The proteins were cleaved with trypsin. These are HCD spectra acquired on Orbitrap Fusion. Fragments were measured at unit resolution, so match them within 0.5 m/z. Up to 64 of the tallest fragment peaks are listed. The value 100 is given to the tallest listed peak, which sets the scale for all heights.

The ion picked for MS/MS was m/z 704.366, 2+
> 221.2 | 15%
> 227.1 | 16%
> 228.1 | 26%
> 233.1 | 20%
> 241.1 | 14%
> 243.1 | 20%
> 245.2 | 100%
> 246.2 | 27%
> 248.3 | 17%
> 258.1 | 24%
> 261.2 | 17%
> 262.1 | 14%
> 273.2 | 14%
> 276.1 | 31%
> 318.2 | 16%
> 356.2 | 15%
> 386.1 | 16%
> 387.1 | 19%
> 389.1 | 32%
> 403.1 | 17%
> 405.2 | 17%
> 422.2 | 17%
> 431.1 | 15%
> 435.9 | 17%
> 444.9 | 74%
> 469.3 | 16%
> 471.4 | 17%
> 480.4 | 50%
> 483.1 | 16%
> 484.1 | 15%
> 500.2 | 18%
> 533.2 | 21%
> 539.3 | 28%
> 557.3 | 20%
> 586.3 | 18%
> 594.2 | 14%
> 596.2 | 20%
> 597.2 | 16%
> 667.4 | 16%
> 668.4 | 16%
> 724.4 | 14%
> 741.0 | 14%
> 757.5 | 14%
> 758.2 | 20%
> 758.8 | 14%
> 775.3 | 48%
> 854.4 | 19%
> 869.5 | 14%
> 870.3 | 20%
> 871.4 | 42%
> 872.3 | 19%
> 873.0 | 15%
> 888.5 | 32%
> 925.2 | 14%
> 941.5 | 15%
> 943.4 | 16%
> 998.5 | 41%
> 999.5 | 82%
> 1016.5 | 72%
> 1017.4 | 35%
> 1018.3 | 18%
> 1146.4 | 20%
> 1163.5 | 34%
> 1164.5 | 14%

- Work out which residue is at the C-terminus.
  L/I, that is, leucine or isoleucine.

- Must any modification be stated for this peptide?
  The answer is no.

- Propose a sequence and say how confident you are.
  QFQEQNLAGFLL, 99%

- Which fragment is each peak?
  245.2 [y2] | 258.1 [b2-H2O] | 276.1 [b2] | 387.1 [b3-NH3] | 533.2 [b4] | 758.2 [b6-NH3] | 775.3 [b6] | 871.4 [b7-NH3] | 872.3 [b7-NH3 13C] | 888.5 [b7] | 941.5 [b8-H2O] | 998.5 [b9-H2O] | 1016.5 [b9] | 1017.4 [b9 13C] | 1163.5 [b10] | 1164.5 [b10 13C]

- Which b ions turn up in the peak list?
  b2, b4, b6, b7, b9 and b10.

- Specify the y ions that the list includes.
  y2.